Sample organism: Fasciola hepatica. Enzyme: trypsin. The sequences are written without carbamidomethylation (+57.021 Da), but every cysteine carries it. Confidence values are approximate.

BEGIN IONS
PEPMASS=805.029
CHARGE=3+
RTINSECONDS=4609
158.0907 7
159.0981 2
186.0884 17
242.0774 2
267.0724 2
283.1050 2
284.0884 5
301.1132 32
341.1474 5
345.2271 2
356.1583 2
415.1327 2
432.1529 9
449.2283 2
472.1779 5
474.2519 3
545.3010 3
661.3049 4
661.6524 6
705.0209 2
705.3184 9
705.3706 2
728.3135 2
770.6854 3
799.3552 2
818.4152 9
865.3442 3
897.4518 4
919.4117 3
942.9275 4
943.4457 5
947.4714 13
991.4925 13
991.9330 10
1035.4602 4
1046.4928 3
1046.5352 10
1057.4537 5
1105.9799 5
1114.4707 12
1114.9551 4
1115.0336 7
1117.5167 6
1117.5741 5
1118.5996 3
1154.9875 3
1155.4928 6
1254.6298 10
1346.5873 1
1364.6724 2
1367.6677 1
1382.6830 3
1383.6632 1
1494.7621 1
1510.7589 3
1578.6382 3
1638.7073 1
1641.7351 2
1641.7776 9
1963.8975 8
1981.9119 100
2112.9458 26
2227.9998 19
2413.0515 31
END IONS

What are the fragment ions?
345.2271 [y3 +AVR], 545.3010 [y5 +AE], 818.4152 [y7 +IC], 947.4714 [y8 +E], 1046.5352 [y9 +V], 1117.5741 [y10 +A], 1254.6298 [y11 +H], 1382.6830 [y12 +Q], 1510.7589 [y13 +Q], 1641.7776 [y14 +M], 942.9275 [y16^2+ +NE], 1981.9119 [y17 +P], 2112.9458 [y18 +M], 2227.9998 [y19 +D], 186.0884 [b2 +NA], 301.1132 [b3 +D], 432.1529 [b4 +M], 1364.6724 [y12-H2O], 1963.8975 [y17-H2O], 1105.9799 [y19-NH3^2+], 283.1050 [b3-H2O], 284.0884 [b3-NH3], 415.1327 [b4-NH3], 1578.6382 [b14-NH3], 158.0907 [a2], 799.3552 [prec-NH3^3+], 2413.0515 [prec], 341.1474 [PNE internal]

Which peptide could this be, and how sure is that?
NADMPNEMQQHAVEICAEAVR, 99%